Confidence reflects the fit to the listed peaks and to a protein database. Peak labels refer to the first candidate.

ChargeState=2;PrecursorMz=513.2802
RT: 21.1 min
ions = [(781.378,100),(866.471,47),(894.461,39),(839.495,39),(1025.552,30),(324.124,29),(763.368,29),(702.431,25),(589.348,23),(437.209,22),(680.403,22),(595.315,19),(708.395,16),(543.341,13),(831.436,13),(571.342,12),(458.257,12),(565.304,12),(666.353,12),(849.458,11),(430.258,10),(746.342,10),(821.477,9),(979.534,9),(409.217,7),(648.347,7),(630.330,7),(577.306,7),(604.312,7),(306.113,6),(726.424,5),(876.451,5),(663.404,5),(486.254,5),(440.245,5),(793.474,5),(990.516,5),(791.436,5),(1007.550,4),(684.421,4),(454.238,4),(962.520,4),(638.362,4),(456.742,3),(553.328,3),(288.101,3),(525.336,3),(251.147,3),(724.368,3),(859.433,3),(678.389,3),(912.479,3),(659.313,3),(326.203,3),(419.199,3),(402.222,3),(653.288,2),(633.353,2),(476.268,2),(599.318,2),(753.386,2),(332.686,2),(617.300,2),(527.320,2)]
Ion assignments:
| m/z | ion |
|---|---|
| 589.348 | y5 |
| 702.431 | y6 |
| 839.495 | y7 |
| 324.124 | b3 |
| 437.209 | b4 |
| 565.304 | b5 |
| 666.353 | b6 |
| 781.378 | b7 |
| 894.461 | b8 |
| 571.342 | y5-H2O |
| 684.421 | y6-H2O |
| 821.477 | y7-H2O |
| 306.113 | b3-H2O |
| 419.199 | b4-H2O |
| 648.347 | b6-H2O |
| 763.368 | b7-H2O |
| 876.451 | b8-H2O |
| 409.217 | a4 |
| 638.362 | a6 |
| 753.386 | a7 |
| 866.471 | a8 |
| 1025.552 | prec |
| 251.147 | internal HL |
| 458.257 | internal LKTD |
Ranked matches:
- GEHLKTDLL - 99%
Molecular formula: C45H76N12O15; Calculated mass: 1024.5553 Da; Bonds covered: 7 of 8; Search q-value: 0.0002; Species: Homo sapiens; Neutral mass: 1024.546 Da

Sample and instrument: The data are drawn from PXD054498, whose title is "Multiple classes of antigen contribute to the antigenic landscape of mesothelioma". This sample is of Homo sapiens origin. Experimental condition: material: pleural effusion cells; clinical group: epithelioid malignant pleural mesothelioma; extract: HLA class I peptides (W6/32 immunoprecipitation). Note that the peptides were measured with no protease digestion. Recorded on Bruker Daltonics timsTOF series.